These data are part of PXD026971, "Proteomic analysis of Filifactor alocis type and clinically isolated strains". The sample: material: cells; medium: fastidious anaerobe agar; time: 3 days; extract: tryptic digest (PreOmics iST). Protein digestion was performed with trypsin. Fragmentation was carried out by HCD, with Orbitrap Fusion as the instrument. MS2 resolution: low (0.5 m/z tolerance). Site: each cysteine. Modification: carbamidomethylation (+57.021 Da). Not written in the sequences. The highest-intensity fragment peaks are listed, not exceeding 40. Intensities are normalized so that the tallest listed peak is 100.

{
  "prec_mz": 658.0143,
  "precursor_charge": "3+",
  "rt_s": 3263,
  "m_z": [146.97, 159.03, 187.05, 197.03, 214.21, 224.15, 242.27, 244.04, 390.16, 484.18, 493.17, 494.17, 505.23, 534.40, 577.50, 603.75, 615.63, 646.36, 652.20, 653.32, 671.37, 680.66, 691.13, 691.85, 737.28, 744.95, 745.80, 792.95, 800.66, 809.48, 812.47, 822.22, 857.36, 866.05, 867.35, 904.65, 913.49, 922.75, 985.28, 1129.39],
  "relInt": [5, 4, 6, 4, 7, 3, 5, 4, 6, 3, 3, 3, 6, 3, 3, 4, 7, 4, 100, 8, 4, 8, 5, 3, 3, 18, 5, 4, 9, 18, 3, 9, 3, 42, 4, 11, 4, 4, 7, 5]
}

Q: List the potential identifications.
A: QILEEEKDEELRELAK [0.99]

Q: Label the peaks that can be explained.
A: 146.97 = y1; 224.15 = b2-H2O; 484.18 = b4; 493.17 = b8²⁺; 652.20 = parent-H2O³⁺; 671.37 = y11-H2O²⁺; 680.66 = y11²⁺; 744.95 = y12²⁺; 800.66 = y13-H2O²⁺ or y13-NH3²⁺; 809.48 = y13²⁺; 812.47 = b13-H2O²⁺; 866.05 = y14²⁺; 904.65 = b15-H2O²⁺; 985.28 = b8

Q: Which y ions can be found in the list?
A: y1, y11, y12, y13 and y14.

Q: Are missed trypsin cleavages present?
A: 2 altogether: after K7 and R12.